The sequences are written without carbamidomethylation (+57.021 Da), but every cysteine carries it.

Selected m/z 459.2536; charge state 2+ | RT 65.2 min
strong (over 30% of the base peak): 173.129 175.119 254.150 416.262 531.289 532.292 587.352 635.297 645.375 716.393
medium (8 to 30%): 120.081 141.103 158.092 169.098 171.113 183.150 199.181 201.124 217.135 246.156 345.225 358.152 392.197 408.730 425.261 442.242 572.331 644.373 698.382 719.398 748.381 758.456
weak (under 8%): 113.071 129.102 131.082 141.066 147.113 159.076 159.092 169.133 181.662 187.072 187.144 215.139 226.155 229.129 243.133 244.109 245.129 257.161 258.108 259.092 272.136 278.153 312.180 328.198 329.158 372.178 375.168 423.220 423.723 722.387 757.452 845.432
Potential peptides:
- TPFFLHR [0.90]
Monoisotopic mass: 916.4919 Da | Precursor error: +0.8 ppm | Intensity explained: 15% | Cleavages seen: 6 of 6 | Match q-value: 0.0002 | Protein's organism: Mycobacterium tuberculosis | Precursor neutral mass: 916.493 Da | Residues whose order the peaks leave open: none
Annotated peaks: 120.081 is F immonium | 158.092 is y1-NH3 | 171.113 is a2 | 175.119 is y1 | 278.153 is y4-NH3^2 | 312.180 is y2 | 408.730 is y6^2 | 425.261 is y3 | 572.331 is y4 | 719.398 is y5
Further peaks fit a co-eluting peptide: APIGWNMK (2+, m/z 458.74): 147.113 is y1 | 169.098 is b2 | 392.197 is y3 | 635.297 is y5 | 748.381 is y6 | 845.432 is y7

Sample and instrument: Taxon: Mycobacterium tuberculosis H37Rv. The peptides result from digestion with trypsin. These spectra were measured on Orbitrap Eclipse.